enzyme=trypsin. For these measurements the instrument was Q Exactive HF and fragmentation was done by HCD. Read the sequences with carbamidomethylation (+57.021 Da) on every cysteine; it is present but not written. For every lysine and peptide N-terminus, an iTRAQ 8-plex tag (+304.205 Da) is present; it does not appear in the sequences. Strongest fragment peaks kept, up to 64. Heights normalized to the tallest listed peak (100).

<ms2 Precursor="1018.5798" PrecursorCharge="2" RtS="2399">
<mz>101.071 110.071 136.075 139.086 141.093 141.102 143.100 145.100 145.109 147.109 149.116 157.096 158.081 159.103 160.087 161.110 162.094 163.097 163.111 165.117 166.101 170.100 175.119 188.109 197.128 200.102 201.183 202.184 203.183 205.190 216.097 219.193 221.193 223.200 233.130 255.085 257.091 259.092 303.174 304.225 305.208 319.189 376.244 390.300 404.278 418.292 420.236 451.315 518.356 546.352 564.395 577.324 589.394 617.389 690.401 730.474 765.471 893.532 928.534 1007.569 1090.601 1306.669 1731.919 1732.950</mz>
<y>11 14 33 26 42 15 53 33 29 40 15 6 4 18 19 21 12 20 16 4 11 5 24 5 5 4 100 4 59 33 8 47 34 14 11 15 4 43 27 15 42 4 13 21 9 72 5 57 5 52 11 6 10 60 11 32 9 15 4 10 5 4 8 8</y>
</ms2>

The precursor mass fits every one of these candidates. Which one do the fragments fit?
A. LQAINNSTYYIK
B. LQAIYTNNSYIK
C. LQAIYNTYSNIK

The answer is C. The counts of b and y ions that match are 7 for A, 9 for B and 11 for C.

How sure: almost certain
Labelled peaks:
ion	m/z
imm Q	101.071
imm Y	136.075
intact tag	305.208
a(1)	390.300
b(1)	418.292
y(1)	451.315
a(2)	518.356
b(2)	546.352
y(2)	564.395
a(3)	589.394
b(3)	617.389
b(4)	730.474
y(4)	765.471
b(5)	893.532
y(5)	928.534
b(6)	1007.569
b(7)-H2O	1090.601
y(8)	1306.669